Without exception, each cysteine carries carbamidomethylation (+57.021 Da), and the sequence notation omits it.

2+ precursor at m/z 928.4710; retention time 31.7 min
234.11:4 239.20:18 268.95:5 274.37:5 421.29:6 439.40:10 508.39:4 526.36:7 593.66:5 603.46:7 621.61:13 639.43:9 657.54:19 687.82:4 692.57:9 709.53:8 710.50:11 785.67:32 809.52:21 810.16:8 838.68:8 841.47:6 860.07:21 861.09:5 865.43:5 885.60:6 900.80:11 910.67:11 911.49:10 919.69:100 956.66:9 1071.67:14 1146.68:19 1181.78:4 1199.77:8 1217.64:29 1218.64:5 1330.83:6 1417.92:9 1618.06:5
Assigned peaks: 274.37 y2, 657.54 y6, 785.67 y7, 900.80 y8, 1146.68 y10, 1217.64 y11, 1330.83 y12, 1417.92 y13, 709.53 y13++, 1618.06 y15, 809.52 y15++, 860.07 y16++, 239.20 b2, 439.40 b4, 526.36 b5, 639.43 b6, 710.50 b7, 956.66 b9, 1071.67 b10, 1199.77 b11, 421.29 b4-H2O, 621.61 b6-H2O, 692.57 b7-H2O, 1181.78 b11-H2O, 919.69 prec-H2O++, 1218.64 y11 13C
Potential peptides:
- HTTVSIAMDDKPSQAVR (very strong, 99%)
Theoretical neutral mass: 1854.9258 Da; Precursor error: +0.9 ppm; Intensity explained: 82%; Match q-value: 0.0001; Source protein: Phosphate acyltransferase (plsX, A0AAX3WL12); Measured neutral mass: 1854.927 Da

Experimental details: The material is from Methylorubrum extorquens PA1. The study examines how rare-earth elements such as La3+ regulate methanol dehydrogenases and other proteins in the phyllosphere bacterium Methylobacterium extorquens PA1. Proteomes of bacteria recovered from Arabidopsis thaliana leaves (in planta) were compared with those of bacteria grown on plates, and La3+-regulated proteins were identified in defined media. Experimental condition: strain: PA1; material: bacterial cells. Digested with trypsin. Fragmentation was carried out by HCD, with Orbitrap Fusion as the instrument. Low-resolution MS/MS; allow 0.5 m/z on fragment masses.